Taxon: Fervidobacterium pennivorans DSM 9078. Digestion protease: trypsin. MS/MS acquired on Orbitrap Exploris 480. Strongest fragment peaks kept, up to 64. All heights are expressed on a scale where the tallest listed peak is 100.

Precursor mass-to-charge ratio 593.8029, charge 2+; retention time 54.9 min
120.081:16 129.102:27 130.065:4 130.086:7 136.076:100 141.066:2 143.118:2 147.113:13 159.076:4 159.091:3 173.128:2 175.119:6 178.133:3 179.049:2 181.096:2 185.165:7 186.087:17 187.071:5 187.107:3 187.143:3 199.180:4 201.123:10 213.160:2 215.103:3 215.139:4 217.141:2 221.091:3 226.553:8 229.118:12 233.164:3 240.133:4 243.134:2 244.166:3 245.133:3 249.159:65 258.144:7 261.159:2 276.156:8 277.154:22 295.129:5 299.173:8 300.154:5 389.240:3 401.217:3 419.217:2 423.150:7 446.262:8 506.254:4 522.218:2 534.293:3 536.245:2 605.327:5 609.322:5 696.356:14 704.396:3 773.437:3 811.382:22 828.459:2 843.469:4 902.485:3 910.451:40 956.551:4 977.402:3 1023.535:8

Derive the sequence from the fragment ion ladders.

Charge 2+ and m/z 593.8029 put the neutral mass of the precursor at 1185.591 Da.

Series: y; read from: C-terminus; start: water plus a proton (19.018):
y1 147.113: +128.095 = K
y2 276.156: +129.043 = E
y3 389.240: +113.084 = L/I
y4 446.262: +57.022 = G
y5 609.322: +163.060 = Y
y6 696.356: +87.034 = S
y7 811.382: +115.026 = D
y8 910.451: +99.069 = V
y9 1023.535: +113.084 = L/I
What remains between the final y ion and the whole peptide (MH+)? 163.06 = Y

The peptide YLVDSYGIEK is the match, with a theoretical mass of 1185.592 Da. Caveat: nothing in these steps tells L from I.

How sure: very strong
Annotated peaks:
y1	147.113
y2	276.156
y3	389.240
y4	446.262
y5	609.322
y6	696.356
y7	811.382
y8	910.451
y9	1023.535
b2	277.154
y1-H2O	129.102
y1-NH3	130.086
y2-H2O	258.144
a2	249.159
int LV-CO	185.165
int VD-CO	187.107
int LV	213.160
int VD	215.103
int IE-CO	215.139
int YG	221.091
int IE	243.134
int GIE	300.154
int DSYG	423.150
immonium Y	136.076